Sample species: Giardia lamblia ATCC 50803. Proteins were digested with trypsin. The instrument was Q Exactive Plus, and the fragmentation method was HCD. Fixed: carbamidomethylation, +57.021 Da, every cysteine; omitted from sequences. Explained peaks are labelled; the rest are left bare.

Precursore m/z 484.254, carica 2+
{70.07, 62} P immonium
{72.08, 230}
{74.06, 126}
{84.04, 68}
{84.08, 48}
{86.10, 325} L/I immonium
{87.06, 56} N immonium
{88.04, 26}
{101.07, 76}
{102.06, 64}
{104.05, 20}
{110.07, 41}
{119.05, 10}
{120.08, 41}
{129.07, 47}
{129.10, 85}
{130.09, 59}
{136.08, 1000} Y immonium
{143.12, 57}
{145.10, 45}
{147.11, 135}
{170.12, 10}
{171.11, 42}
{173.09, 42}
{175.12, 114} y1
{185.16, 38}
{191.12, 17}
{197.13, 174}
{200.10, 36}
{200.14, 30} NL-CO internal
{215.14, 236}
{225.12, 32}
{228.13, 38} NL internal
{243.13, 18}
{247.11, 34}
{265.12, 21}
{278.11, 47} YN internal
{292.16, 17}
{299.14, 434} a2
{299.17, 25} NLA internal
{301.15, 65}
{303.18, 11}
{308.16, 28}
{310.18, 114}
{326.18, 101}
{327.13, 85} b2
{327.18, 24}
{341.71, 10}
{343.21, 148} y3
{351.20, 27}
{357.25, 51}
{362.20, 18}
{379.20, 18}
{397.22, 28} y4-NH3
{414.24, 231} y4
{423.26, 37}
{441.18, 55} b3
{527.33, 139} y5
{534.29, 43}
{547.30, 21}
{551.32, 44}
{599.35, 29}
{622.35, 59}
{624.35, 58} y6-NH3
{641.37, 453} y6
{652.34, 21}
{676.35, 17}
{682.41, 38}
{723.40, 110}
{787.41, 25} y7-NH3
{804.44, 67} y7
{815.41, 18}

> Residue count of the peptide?
8 residues long.

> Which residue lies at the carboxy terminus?
R, that is, arginine.

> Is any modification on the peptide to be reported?
No.

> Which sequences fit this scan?
YYNLAPAR, 99%

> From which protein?
Alpha-11 giardin (GL50803_0017153, E2RTU4, Giardia intestinalis), residues 224 to 231.

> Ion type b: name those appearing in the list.
b2 and b3.